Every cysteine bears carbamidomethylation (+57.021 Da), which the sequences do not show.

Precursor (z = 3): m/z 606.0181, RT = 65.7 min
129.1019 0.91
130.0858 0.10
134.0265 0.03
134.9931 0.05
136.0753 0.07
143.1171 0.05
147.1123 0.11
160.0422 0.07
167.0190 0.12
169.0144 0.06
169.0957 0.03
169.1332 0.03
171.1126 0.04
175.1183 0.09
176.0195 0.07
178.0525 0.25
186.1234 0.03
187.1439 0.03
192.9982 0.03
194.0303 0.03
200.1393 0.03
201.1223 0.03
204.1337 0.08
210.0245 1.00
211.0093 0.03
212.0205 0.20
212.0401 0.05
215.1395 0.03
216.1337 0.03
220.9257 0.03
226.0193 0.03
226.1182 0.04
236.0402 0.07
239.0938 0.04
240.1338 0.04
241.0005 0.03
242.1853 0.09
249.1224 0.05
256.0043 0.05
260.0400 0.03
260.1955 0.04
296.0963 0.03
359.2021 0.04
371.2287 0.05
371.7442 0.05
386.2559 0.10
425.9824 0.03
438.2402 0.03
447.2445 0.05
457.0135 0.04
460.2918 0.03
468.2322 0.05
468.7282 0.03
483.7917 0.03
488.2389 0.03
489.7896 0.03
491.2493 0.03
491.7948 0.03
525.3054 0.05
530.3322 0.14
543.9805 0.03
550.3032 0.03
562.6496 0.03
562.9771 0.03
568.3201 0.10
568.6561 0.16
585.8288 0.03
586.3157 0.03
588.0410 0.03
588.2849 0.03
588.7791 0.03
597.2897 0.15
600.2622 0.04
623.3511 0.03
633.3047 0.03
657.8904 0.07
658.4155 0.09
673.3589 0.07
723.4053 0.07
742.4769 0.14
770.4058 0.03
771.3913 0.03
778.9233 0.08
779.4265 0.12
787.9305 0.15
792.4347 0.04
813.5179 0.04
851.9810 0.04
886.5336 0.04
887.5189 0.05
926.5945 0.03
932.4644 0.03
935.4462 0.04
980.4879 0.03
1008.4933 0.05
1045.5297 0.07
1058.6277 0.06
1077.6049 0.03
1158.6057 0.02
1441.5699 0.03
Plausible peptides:
1) IKEMKQATDLKAAQLK: confident, 99%
Modified residues: none
Elemental formula: C79H142N22O24S
Theoretical neutral mass: 1815.0288 Da
Precursor error: +2.0 ppm
Intensity explained: 36%
Cleavages seen: 11 of 15
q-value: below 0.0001
Taxon: Homo sapiens
Observed mass: 1815.032 Da
Stretches of unproven order: K5-Q6, A7-T8, A12-Q14
Peak labels: y1-H2O at 129.1019; y15^3+ M+1 at 568.6561; y14^2+ at 787.9305; y5 at 530.3322; y14-NH3^2+ at 779.4265; y1 at 147.1123; y1-NH3 at 130.0858; y15^3+ at 568.3201; y7^2+ at 386.2559; b2 at 242.1853; y6 at 658.4155; b14^2+ at 778.9233; b9 at 1045.5297; y13^2+ at 723.4053; y12^2+ at 657.8904; y10 at 1058.6277; b3 at 371.2287; y15^2+ at 851.9810; y2 at 260.1955; y8 at 886.5336; b14-NH3^2+ at 770.4058; b10 at 1158.6057

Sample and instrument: The study covers Homo sapiens and Mus musculus. Enzyme used for proteolysis: trypsin. Measured on Q Exactive.